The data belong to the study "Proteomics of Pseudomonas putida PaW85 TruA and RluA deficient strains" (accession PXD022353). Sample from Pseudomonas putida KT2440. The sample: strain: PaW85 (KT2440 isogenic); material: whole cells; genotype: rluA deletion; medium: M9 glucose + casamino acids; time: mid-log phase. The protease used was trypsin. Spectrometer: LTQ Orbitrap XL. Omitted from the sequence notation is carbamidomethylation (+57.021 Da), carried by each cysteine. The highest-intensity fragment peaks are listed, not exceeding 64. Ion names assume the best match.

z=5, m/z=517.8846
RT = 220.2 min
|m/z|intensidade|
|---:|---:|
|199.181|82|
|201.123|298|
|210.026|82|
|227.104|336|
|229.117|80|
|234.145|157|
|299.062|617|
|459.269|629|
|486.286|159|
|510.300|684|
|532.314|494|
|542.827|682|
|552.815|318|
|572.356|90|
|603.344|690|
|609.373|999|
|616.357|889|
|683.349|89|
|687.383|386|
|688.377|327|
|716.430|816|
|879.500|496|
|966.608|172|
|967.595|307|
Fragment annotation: 609.373 is b6, 716.430 is y7, 603.344 is y6, 510.300 is b5, 879.500 is b10, 532.314 is y5, 688.377 is b15-H2O++, 201.123 is y4-NH3++, 234.145 is y2, 229.117 is internal VE
Leading candidate: NKPVAVVGGGNTAVEEALYLANIASK
How sure: 90%
Could also be: nothing close
Calculated mass: 2584.3861 Da
Share of listed intensity explained: 51%
Backbone bonds with an ion: 7 of 25
Protein match: Thioredoxin reductase (trxB, Q88PR2)
Location: 146-171
Species: Pseudomonas putida